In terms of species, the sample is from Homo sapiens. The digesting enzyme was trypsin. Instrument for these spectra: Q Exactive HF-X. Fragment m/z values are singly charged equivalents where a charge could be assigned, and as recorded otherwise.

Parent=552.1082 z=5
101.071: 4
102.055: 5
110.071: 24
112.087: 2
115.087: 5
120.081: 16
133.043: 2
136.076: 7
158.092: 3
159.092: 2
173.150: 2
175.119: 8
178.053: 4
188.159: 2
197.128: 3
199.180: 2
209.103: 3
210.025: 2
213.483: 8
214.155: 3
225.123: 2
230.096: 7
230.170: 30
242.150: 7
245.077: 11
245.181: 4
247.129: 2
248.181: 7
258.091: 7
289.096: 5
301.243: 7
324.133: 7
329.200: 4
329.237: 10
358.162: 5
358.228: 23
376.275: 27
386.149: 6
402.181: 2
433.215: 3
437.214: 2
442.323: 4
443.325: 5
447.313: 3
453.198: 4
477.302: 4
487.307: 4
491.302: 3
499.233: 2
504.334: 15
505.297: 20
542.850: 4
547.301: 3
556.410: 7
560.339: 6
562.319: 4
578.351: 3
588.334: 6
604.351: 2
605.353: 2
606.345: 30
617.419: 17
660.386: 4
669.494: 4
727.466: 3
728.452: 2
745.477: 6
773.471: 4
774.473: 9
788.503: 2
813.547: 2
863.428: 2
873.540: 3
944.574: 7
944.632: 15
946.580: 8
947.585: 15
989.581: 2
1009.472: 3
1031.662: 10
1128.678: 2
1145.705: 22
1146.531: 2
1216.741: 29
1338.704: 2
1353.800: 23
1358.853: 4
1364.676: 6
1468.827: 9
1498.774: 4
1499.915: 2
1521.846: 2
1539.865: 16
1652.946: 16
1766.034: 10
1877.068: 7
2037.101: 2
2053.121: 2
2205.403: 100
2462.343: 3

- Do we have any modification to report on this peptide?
  Yes, modified as follows: a TMT 6/10/11-plex tag on the N-terminus, carbamidomethylation on C5, a TMT 6/10/11-plex tag on K17 and a TMT 6/10/11-plex tag on K18.

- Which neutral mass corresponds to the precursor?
  2755.505 Da, the result of (m/z minus 1.00728) times 5.

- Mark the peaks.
  - 376.28: y1+ +K(+229.16)
- 245.18: y2+++ +K(+229.16)
- 944.63: y4+ +PN
- 1031.66: y5+ +S
- 1145.71: y6+ +N
- 1216.74: y7+ +A
- 1353.80: y8+ +H
- 1468.83: y9+ +D
- 1539.87: y10+ +A
- 1652.95: y11+ +L
- 1766.03: y12+ +L
- 358.23: b1+ +(+229.16)-Q
- 505.30: b2+ +F
- 606.35: b3+ +T
- 863.43: b5+ +PC(+57.02)
- 1128.68: y6-NH3+
- 1521.85: y10-H2O+
- 1877.07: y13-NH3+
- 2037.10: y14-NH3+
- 588.33: b3-H2O+
- 477.30: a2+
- 578.35: a3+
- 209.10: int HA
- 214.16: int QL-CO
- 230.10: int PC(+57.02)-CO
- 242.15: int QL
- 258.09: int PC(+57.02)
- 289.10: int C(+57.02)Q
- 386.15: int PC(+57.02)Q
- 402.18: int C(+57.02)QL
- 437.21: int LADH
- 499.23: int PC(+57.02)QL
- 101.07: Q immonium
- 110.07: H immonium
- 120.08: F immonium
- 133.04: C(cam) immonium
- 230.17: tag ion

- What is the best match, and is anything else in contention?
  (+229.16)-QFTPC(+57.02)QLLADHANSPNK(+229.16)K(+229.16) [99%]

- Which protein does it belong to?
  Trifunctional enzyme subunit alpha, mitochondrial (HADHA, P40939), residues 743 to 760.

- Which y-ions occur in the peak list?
  y1, y2, y4, y5, y6, y7, y8, y9, y10, y11 and y12.